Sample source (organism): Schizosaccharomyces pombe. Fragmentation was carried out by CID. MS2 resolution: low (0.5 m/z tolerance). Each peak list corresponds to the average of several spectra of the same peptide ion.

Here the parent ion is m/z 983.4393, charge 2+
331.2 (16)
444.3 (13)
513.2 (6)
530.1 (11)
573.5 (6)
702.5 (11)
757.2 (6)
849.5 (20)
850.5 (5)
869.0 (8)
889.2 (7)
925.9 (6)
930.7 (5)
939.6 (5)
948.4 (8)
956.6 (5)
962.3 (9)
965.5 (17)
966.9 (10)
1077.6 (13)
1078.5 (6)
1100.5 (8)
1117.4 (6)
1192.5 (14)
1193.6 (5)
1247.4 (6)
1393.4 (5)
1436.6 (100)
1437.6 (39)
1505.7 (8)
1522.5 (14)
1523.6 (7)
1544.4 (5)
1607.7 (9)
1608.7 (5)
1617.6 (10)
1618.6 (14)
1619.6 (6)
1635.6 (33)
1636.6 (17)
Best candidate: DNEGNPFDDIFEELPSK
Chance of being right: 0.99
Share of listed intensity explained: 89%
Cleavages seen: 12 of 16
Protein: Chromatin structure-remodeling complex subunit rsc4 (rsc4, Q09948)
Location: 27-43
Taxon: Schizosaccharomyces pombe
Order taken from the database: G4-N5, P6-F7, P15-K17
Peak identities:
331.2 (16) y3
444.3 (13) y4
513.2 (6) b5-NH3
530.1 (11) b5
573.5 (6) y5
702.5 (11) y6
757.2 (6) b7-NH3
849.5 (20) y7
850.5 (5) y7 isotope
869.0 (8) y15^2+
889.2 (7) b8
925.9 (6) y16^2+
930.7 (5) n/a
939.6 (5) n/a
948.4 (8) n/a
956.6 (5) n/a
962.3 (9) y8
965.5 (17) n/a
966.9 (10) n/a
1077.6 (13) y9
1078.5 (6) y9 isotope
1100.5 (8) b10-NH3
1117.4 (6) b10
1192.5 (14) y10
1193.6 (5) y10 isotope
1247.4 (6) b11-NH3
1393.4 (5) b12
1436.6 (100) y12
1437.6 (39) y12 isotope
1505.7 (8) b13-NH3
1522.5 (14) b13
1523.6 (7) b13 isotope
1544.4 (5) n/a
1607.7 (9) y14
1608.7 (5) y14 isotope
1617.6 (10) b14-H2O
1618.6 (14) b14-NH3
1619.6 (6) b14-NH3 isotope
1635.6 (33) b14
1636.6 (17) b14 isotope